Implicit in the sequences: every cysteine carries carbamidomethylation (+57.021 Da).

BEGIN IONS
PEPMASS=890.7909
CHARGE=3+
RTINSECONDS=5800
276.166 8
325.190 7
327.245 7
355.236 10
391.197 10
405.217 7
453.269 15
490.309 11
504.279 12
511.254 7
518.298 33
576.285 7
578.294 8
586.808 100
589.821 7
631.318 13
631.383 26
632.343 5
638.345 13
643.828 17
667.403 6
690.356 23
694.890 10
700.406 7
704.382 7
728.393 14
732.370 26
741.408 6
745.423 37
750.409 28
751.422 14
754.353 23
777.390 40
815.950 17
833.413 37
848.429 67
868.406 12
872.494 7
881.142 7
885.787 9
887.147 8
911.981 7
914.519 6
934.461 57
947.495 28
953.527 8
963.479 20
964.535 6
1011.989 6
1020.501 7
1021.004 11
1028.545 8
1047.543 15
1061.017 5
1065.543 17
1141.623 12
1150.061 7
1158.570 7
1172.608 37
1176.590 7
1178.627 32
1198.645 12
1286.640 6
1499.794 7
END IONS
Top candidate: AGILYINPQDLGWGPQVATWIDSR - 0.90
Elemental formula: C123H184N32O35
Calculated monoisotopic mass: 2669.3602 Da
Backbone bonds with an ion: 9 of 23
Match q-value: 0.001
Neutral mass: 2669.351 Da
Residues whose order the peaks leave open: A1-L4, P8-L11, G12-G14, P15-Q16, T19-R24
Ion assignments: 586.808 [y10++]; 848.429 [y7]; 777.390 [y6]; 745.423 [b7]; 1172.608 [y10]; 518.298 [b5]; 947.495 [y8]; 631.383 [b6]; 963.479 [y17++]; 728.393 [b7-NH3]; 1198.645 [b11]; 504.279 [int LYIN]; 1021.004 [y18++ isotope]; 391.197 [int YIN]; 355.236 [b4]; 578.294 [y10-NH3++]; 325.190 [int INP]; 511.254 [int PQDLG]; 1020.501 [y18++]; 1158.570 [y20++]; 1150.061 [y20-NH3++]; 1011.989 [y18-NH3++]

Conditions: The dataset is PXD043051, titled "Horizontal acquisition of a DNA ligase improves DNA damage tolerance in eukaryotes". Source species: Adineta vaga. Digestion was done with trypsin. Acquisition was done on timsTOF Pro.